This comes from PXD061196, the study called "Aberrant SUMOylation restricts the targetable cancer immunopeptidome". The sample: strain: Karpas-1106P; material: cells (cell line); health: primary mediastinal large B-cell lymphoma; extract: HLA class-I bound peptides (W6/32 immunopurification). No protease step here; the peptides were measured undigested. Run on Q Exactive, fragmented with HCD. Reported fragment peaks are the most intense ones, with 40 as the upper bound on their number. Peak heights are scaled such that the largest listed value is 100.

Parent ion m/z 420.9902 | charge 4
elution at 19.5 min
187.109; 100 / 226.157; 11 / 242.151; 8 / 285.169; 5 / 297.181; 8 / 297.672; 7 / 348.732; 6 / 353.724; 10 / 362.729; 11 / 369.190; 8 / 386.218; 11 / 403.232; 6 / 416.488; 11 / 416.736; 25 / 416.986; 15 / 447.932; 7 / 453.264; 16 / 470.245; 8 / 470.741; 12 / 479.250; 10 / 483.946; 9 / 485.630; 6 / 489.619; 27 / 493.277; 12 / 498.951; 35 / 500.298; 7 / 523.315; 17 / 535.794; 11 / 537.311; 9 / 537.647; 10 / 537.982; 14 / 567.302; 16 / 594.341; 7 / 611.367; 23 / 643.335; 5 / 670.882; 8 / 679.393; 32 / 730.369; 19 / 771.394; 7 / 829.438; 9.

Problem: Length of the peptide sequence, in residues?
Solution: Residue count: 14.

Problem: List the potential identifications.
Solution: {"QRTPKIQVYSRHPA": "99%"}

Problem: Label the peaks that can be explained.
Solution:
187.109 → y2
226.157 → internal-PK
242.151 → internal-IQ
285.169 → b2
297.181 → b5-H2O++
297.672 → b5-NH3++
353.724 → b6-H2O++
362.729 → b6++
369.190 → b3-NH3
386.218 → b3
416.488 → precursor-H2O++++
416.736 → precursor-NH3++++
416.986 → precursor-NH3++++ 13C
453.264 → b11+++
470.245 → y8-H2O++
470.741 → y8-NH3++
479.250 → y8++
498.951 → b12+++
535.794 → y9++
567.302 → y5
594.341 → b5-NH3
611.367 → b5
670.882 → b11-NH3++
679.393 → b11++
730.369 → y6
829.438 → y7